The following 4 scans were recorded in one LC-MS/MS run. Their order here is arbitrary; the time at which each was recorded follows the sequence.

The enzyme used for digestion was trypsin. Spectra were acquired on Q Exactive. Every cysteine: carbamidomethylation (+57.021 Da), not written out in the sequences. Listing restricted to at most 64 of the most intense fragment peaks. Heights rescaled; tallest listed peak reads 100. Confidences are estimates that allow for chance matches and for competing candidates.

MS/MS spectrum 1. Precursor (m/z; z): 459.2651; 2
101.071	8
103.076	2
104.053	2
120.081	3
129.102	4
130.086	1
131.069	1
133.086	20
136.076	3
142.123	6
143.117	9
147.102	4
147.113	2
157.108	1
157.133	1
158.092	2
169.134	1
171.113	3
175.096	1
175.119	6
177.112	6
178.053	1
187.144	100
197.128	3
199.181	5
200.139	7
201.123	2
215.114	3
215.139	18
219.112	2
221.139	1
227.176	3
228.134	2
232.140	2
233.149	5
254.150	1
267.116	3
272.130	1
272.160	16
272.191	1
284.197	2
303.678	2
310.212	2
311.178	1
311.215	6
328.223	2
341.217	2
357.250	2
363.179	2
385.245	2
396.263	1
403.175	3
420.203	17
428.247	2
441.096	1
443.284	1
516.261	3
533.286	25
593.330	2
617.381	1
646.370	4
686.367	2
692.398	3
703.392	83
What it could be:
- TIGILGMGR, 0.99
Matched peaks: y1 (175.119); y2 (232.140); y3 (363.179); y4 (420.203); y5 (533.286); y6 (646.370); y7 (703.392); b2 (215.139); b3 (272.160); b4 (385.245); y1-H2O (157.108); y1-NH3 (158.092); y2-NH3 (215.114); y4-NH3 (403.175); y5-NH3 (516.261); y7-NH3 (686.367); b2-H2O (197.128); b3-H2O (254.150); a2 (187.144); a4 (357.250); int IG-CO (143.117); int IG (171.113); int IL-CO (199.181); int IL (227.176); int IGI (284.197); int GILG (341.217); immonium M (104.053)
RT: 43.2 min

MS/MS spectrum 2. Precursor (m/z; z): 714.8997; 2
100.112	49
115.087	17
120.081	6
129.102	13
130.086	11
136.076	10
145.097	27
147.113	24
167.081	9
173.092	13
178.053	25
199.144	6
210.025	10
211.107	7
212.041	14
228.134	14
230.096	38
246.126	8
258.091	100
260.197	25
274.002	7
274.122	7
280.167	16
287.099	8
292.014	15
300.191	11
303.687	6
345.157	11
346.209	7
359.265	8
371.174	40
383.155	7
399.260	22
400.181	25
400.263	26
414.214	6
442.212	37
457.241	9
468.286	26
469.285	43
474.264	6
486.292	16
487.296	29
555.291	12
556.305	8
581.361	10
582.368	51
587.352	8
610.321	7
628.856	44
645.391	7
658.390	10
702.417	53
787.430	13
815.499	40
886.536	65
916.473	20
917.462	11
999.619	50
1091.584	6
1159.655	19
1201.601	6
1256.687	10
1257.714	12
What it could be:
- TAPCLALGNTAVLK, 0.99
Matched peaks: y1 (147.113); y2 (260.197); y3 (359.265); y6 (645.391); y7 (702.417); y8 (815.499); y9 (886.536); y10 (999.619); y11 (1159.655); y12²⁺ (628.856); b2 (173.092); y1-H2O (129.102); y1-NH3 (130.086); a2 (145.097); int CLA (345.157); int PCL (371.174); int APCL (442.212)
RT: 42.4 min

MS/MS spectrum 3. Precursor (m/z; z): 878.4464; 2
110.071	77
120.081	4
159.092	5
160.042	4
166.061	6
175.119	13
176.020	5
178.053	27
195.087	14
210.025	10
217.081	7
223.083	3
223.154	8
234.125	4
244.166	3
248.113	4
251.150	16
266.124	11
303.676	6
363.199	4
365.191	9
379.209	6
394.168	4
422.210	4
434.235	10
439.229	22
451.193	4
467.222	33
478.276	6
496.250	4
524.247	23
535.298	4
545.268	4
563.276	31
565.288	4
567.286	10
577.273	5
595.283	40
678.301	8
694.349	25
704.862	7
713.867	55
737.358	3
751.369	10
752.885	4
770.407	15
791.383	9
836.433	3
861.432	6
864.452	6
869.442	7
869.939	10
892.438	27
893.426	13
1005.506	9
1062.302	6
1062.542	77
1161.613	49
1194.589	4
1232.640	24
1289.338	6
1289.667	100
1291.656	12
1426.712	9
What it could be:
- TDIHGAVGITLDEATSR, 0.99
Matched peaks: y1 (175.119); y3 (363.199); y4 (434.235); y5 (563.276); y6 (678.301); y7 (791.383); y8 (892.438); y9 (1005.506); y10 (1062.542); y11 (1161.613); y12 (1232.640); y13 (1289.667); y14 (1426.712); y14²⁺ (713.867); y15²⁺ (770.407); b2 (217.081); b4 (467.222); b5 (524.247); b6 (595.283); b7 (694.349); b8 (751.369); b9 (864.452); y5-H2O (545.268); y14-H2O²⁺ (704.862); b6-H2O (577.273); a4 (439.229); a5 (496.250); a6 (567.286); precursor-H2O²⁺ (869.442); precursor-NH3²⁺ (869.939); int HG (195.087); int IH-CO (223.154); int IH (251.150); int HGA (266.124); int HGAV (365.191); int IHGA (379.209); immonium H (110.071)
RT: 38.8 min

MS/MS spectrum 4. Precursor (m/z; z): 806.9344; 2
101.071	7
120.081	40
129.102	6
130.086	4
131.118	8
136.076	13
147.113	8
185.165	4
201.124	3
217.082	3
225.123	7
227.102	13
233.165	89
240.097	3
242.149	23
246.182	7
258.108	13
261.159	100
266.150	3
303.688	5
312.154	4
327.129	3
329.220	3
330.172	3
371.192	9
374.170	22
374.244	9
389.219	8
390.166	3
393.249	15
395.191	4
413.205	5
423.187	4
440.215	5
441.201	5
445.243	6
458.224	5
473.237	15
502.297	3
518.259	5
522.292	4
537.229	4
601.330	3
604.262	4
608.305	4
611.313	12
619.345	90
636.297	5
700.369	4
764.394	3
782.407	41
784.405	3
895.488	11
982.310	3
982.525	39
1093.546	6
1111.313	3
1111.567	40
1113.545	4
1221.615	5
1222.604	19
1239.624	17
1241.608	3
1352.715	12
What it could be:
- IFIQESIYPEFVK, 0.99
Matched peaks: y1 (147.113); y2 (246.182); y3 (393.249); y4 (522.292); y5 (619.345); y6 (782.407); y7 (895.488); y8 (982.525); y9 (1111.567); y10 (1239.624); y11 (1352.715); b2 (261.159); b3 (374.244); y1-H2O (129.102); y1-NH3 (130.086); y5-H2O (601.330); y6-H2O (764.394); y10-H2O (1221.615); y10-NH3 (1222.604); y10-H2O²⁺ (611.313); b6-H2O (700.369); a2 (233.165); int SI (201.124); int ES (217.082); int PE (227.102); int QE-H2O (240.097); int IQ (242.149); int QE (258.108); int IQE (371.192); int PEF (374.170); int FIQ (389.219); int YPE (390.166); int IQES (458.224); int PEFV (473.237); int FIQE (518.259); immonium Q (101.071); immonium F (120.081); immonium Y (136.076)
RT: 51.2 min